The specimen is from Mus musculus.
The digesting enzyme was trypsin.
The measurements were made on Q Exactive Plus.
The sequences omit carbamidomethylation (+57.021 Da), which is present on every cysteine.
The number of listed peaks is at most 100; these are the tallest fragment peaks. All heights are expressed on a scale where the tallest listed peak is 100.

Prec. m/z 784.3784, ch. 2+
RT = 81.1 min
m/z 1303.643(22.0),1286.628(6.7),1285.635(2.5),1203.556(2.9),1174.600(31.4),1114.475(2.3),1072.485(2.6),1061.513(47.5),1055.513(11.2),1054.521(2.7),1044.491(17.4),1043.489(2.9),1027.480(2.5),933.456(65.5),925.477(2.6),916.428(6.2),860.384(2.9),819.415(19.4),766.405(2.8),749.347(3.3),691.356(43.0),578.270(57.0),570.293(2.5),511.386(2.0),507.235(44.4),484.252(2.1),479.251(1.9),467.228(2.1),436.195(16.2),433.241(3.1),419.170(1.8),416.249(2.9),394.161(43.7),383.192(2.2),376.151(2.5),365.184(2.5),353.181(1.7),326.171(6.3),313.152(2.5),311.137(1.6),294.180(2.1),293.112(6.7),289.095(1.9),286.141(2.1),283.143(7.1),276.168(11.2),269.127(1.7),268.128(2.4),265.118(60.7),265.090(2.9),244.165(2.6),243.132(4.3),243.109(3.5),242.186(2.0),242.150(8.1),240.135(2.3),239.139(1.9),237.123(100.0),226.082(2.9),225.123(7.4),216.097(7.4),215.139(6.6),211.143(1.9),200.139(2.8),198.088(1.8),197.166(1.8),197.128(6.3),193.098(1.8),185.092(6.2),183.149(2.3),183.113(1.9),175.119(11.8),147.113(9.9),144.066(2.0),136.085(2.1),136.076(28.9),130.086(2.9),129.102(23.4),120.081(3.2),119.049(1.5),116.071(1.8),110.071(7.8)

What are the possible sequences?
{"TYELQNQLAACTR": "99%"}

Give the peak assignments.
237.12: a2, 933.46: y8, 265.12: b2, 578.27: y5, 507.24: y4, 394.16: b3, 691.36: y6, 1174.60: y10, 136.08: Y immonium, 1303.64: y11, 819.42: y7, 1044.49: b9-NH3, 436.20: y3, 175.12: y1, 276.17: y2, 242.15: int(LQ), 225.12: int(EL-H2O), 293.11: int(YE), 215.14: int(EL-CO), 916.43: y8-NH3, 243.13: int(EL), 243.11: int(QN), 749.35: b6, 860.38: b7-NH3, 1285.64: y11-H2O, 376.15: b3-H2O, 467.23: y8²⁺, 484.25: int(LQNQ), 419.17: y3-NH3